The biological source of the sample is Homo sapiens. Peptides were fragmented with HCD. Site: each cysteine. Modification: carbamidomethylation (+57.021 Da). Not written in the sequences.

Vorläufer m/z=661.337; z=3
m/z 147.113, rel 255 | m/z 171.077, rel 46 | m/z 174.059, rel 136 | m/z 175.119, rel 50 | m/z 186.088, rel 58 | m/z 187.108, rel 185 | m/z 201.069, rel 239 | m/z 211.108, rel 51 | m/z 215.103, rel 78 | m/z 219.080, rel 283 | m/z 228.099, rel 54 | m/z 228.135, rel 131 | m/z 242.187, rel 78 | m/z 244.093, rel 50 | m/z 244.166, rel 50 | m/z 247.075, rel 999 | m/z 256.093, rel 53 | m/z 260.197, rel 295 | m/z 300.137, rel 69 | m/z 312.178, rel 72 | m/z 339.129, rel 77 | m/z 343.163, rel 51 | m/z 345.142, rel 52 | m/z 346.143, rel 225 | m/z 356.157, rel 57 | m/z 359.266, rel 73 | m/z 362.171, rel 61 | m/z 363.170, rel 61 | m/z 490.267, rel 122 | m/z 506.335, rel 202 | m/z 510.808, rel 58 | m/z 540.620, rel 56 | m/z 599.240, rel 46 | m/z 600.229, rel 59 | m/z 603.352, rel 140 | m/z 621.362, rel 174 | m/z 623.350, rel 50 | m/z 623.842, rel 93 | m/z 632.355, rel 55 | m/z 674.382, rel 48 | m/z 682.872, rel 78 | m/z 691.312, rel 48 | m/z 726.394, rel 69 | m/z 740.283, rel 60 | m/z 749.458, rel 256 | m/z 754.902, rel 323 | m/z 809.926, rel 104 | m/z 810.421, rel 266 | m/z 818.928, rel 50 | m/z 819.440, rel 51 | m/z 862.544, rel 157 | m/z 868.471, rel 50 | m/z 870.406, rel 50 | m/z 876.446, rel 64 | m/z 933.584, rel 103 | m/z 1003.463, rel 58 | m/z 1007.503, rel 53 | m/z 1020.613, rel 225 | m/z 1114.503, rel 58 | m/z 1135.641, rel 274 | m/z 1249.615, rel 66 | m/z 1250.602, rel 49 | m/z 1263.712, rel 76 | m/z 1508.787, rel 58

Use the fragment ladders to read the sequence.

The precursor sits at m/z 661.337 with charge 3+, so the neutral mass is 1980.989 Da.

Reading the y ions from the C-terminus, with water plus a proton (19.018) as the start:
y1 147.113: +128.095 = K
y2 260.197: +113.084 = L/I
y3 359.266: +99.069 = V
y4 506.335: +147.069 = F
y5 621.362: +115.027 = D
y6 749.458: +128.096 = K
y7 862.544: +113.086 = L/I
y8 933.584: +71.040 = A
y9 1020.613: +87.029 = S
y10 1135.641: +115.028 = D
y11 1263.712: +128.071 = Q
Gap between the last y ion and the whole peptide (MH+): 718.28 = a stretch that the mass alone does not identify

From the N-terminus, the b series, with one proton (1.007) as its origin:
b2 247.075: +246.068 = a gap that could be D + M
b3 346.143: +99.068 = V

Joining the ladders at b 346.143 and y 1263.712: 373.15 = a stretch that the mass alone does not identify

That gives {246.068}V{373.15}QDSALKDFVLK; these steps do not settle the rest. L = Leu or Ile.

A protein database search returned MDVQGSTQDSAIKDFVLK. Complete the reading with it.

246.068: MD, 246.067 by calculation
373.15: QGST, 373.160 by calculation
Calculated mass 1980.983 Da; observed 1980.989 Da.

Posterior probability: 0.99
Peak annotations: 147.113 [y1], 186.088 [internal QG], 187.108 [internal DV-CO], 215.103 [internal DV], 219.080 [a2], 228.135 [internal VQ], 242.187 [y2-H2O], 244.093 [internal QD], 247.075 [b2], 260.197 [y2], 343.163 [internal DVQ], 345.142 [internal TQD], 346.143 [b3], 359.266 [y3], 362.171 [internal DFV], 490.267 [internal KDFV], 506.335 [y4], 510.808 [y9²⁺], 603.352 [y5-H2O], 621.362 [y5], 623.350 [y11-H2O²⁺], 623.842 [y11-NH3²⁺], 632.355 [y11²⁺], 682.872 [y12²⁺], 726.394 [y13²⁺], 749.458 [y6], 754.902 [y14²⁺], 809.926 [y15-H2O²⁺], 810.421 [y15-NH3²⁺], 818.928 [y15²⁺], 862.544 [y7], 868.471 [y16²⁺], 933.584 [y8], 1020.613 [y9], 1135.641 [y10], 1263.712 [y11], 1508.787 [y14]